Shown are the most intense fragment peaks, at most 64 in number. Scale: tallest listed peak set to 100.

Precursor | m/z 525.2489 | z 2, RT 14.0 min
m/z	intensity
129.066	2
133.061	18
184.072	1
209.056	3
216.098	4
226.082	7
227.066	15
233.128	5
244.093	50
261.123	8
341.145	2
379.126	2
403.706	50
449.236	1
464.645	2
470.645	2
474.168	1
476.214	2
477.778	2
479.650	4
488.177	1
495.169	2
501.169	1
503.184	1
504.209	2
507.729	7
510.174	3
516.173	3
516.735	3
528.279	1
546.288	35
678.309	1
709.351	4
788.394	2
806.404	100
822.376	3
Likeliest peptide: DQPYPSSQK 0.99
Chemical formula: C45H68N12O17
Monoisotopic mass: 1048.4825 Da
Error: +0.7 ppm
Intensity explained: 84%
Bond coverage: 4 of 8
Measured neutral mass: 1048.483 Da
Order taken from the database: D1-Q2, S6-K9
Peak labels: 216.098 = a2; 226.082 = b2-H2O; 227.066 = b2-NH3; 233.128 = int(PY-CO); 244.093 = b2; 261.123 = int(PY); 341.145 = b3; 403.706 = y7 2+; 449.236 = y4; 476.214 = a4; 504.209 = b4; 516.735 = prec-NH3 2+; 528.279 = y5-H2O; 546.288 = y5; 709.351 = y6; 788.394 = y7-H2O; 806.404 = y7

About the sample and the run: Experimental condition: run type: standard. For these spectra the fragmentation method was HCD. These are synthetic peptides, not a digest.